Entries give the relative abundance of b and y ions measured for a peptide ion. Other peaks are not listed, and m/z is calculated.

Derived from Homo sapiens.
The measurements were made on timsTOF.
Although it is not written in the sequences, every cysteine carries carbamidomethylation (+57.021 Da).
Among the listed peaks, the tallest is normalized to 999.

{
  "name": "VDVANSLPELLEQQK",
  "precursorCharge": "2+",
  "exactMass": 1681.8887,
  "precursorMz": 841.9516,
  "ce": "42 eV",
  "msms": [[385.2082,726,"b4"],[403.2299,897,"y3"],[499.2511,568,"b5"],[532.2726,795,"y4"],[699.3672,999,"b7"],[758.4407,340,"y6"],[984.5360,250,"y8"],[1097.6201,261,"y9"],[1151.6306,102,"b11"],[1184.6521,749,"y10"],[1298.6951,363,"y11"]]
}

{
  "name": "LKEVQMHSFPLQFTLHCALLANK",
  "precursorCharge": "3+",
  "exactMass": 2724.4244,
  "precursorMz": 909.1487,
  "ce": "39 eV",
  "msms": [[261.1557,648,"y2"],[445.2769,571,"y4"],[520.2895,670,"y9++"],[629.3981,274,"y6"],[729.3964,582,"b6"],[793.4134,944,"b13++"],[813.4453,637,"y14++"],[886.9794,428,"y15++"],[926.4877,472,"y8"],[930.4955,560,"y16++"],[953.4873,999,"b8"],[999.0249,702,"y17++"],[1039.5717,296,"y9"],[1084.5426,538,"b18++"],[1100.5558,549,"b9"],[1415.7463,560,"y12"]]
}

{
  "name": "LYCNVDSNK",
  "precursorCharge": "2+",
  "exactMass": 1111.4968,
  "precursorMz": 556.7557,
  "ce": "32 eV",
  "msms": [[261.1557,916,"y2"],[277.1547,429,"b2"],[348.1877,967,"y3"],[437.1853,608,"b3"],[463.2147,717,"y4"],[551.2283,340,"b4"],[562.2831,442,"y5"],[650.2966,640,"b5"],[676.3260,999,"y6"],[765.3236,391,"b6"],[836.3567,967,"y7"],[999.4200,218,"y8"]]
}

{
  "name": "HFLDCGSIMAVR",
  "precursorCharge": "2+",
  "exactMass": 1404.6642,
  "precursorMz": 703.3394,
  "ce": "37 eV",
  "msms": [[285.1346,623,"b2"],[398.2187,281,"b3"],[476.2650,195,"y4"],[513.2456,190,"b4"],[589.3490,251,"y5"],[673.2762,212,"b5"],[676.3810,501,"y6"],[730.2977,91,"b6"],[733.4025,112,"y7"],[817.3298,160,"b7"],[893.4332,372,"y8"],[930.4138,104,"b8"],[1008.4601,246,"y9"],[1061.4543,87,"b9"],[1121.5442,999,"y10"],[1132.4915,238,"b10"],[1268.6125,294,"y11"]]
}

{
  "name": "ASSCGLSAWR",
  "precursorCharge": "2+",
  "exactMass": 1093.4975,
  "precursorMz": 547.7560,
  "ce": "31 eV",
  "msms": [[432.2354,759,"y3"],[519.2674,734,"y4"],[689.3729,710,"y6"],[849.4036,614,"y7"],[936.4356,999,"y8"],[1023.4677,433,"y9"]]
}

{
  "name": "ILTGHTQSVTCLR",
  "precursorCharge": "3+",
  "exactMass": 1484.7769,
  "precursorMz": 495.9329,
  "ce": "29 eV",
  "msms": [[227.1754,253,"b2"],[328.2231,390,"b3"],[448.2337,311,"y3"],[522.3035,348,"b5"],[549.2814,767,"y4"],[551.2771,257,"y9++"],[579.7878,257,"y10++"],[630.3117,626,"y11++"],[648.3497,543,"y5"],[686.8537,999,"y12++"],[735.3818,352,"y6"],[751.4097,253,"b7"],[838.4418,195,"b8"],[863.4404,825,"y7"],[964.4880,365,"y8"],[1158.5684,41,"y10"],[1259.6161,116,"y11"]]
}

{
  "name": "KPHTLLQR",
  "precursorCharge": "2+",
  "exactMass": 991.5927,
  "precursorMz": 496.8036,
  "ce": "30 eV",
  "msms": [[226.1550,62,"b2"],[303.1775,203,"y2"],[363.2139,175,"b3"],[416.2616,141,"y3"],[464.2616,112,"b4"],[529.3456,351,"y4"],[577.3456,136,"b5"],[630.3933,999,"y5"],[767.4523,423,"y6"],[818.4883,146,"b7"],[864.5050,743,"y7"]]
}

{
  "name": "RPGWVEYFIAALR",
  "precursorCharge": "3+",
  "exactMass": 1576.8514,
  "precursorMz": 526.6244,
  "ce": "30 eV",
  "msms": [[311.1826,218,"b3"],[359.2401,544,"y3"],[430.2773,999,"y4"],[497.2619,712,"b4"],[518.2560,742,"b8++"],[543.3613,791,"y5"],[596.3303,791,"b5"],[690.4297,633,"y6"],[725.3729,504,"b6"],[853.4930,455,"y7"],[888.4363,761,"b7"],[1035.5046,277,"b8"]]
}

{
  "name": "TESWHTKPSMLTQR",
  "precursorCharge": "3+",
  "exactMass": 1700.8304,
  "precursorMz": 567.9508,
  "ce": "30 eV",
  "msms": [[303.1775,327,"y2"],[404.2252,412,"y3"],[416.7209,502,"y7++"],[517.3093,350,"y4"],[593.2715,463,"b10++"],[599.8217,937,"y10++"],[641.2678,463,"b5"],[648.3497,440,"y5"],[692.8613,485,"y11++"],[735.3818,796,"y6"],[736.3774,999,"y12++"],[832.4346,672,"y7"],[870.4105,559,"b7"],[960.5295,282,"y8"],[1061.5771,260,"y9"]]
}

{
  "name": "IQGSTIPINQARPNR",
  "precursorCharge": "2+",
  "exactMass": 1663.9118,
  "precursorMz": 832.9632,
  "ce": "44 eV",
  "msms": [[386.2034,567,"b4"],[386.2146,900,"y3"],[600.3351,999,"b6"],[1065.5912,459,"y9"],[1490.8074,342,"b14"]]
}